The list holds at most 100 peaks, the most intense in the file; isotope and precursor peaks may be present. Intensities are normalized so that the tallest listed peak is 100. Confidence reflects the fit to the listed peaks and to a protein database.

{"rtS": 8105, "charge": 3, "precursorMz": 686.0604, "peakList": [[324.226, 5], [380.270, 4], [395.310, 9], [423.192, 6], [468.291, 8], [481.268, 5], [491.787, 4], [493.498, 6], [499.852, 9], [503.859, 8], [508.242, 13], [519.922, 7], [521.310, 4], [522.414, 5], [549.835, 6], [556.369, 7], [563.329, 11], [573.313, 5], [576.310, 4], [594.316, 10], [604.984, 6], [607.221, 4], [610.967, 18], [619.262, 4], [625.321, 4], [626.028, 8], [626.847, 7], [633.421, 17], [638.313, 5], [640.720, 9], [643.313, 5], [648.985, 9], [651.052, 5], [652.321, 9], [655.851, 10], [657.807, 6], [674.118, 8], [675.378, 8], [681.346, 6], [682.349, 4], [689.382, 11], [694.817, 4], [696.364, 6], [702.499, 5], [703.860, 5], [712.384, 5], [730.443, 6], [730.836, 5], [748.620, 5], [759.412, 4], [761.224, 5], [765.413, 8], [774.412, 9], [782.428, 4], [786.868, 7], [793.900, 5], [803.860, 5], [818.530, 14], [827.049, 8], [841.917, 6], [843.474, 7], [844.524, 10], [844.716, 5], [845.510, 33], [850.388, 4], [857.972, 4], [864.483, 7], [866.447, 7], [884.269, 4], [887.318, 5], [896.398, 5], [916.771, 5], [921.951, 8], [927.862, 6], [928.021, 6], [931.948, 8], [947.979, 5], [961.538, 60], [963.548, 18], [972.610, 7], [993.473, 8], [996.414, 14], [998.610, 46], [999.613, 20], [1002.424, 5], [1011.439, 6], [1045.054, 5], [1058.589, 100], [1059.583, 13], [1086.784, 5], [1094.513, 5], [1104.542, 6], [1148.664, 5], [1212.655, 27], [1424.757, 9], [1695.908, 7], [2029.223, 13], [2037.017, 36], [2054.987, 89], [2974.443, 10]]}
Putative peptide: LPLVPIPNPGPPTSLVVW[+3.9949]R (prob. 35%)
Marked peaks: 563.329 (y(4)); 864.483 (y(7)); 961.538 (y(8)); 481.268 (y(8)^2+); 1058.589 (y(9)); 1212.655 (y(11)); 712.384 (y(13)^2+); 324.226 (b(3)); 633.421 (b(6)); 844.524 (b(8)); 998.610 (b(10)); 703.860 (y(13)-NH3^2+); 857.972 (y(16)-H2O^2+); 963.548 (y(18)-NH3^2+); 576.310 (int(PIPNPG)); 999.613 (b(10) 13C); 1059.583 (y(9) 13C)

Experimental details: The analysed material came from Homo sapiens. Conditions of this sample: material: esophageal biopsy. The protein sample was treated with trypsin for digestion. For these measurements the instrument was timsTOF Pro 2.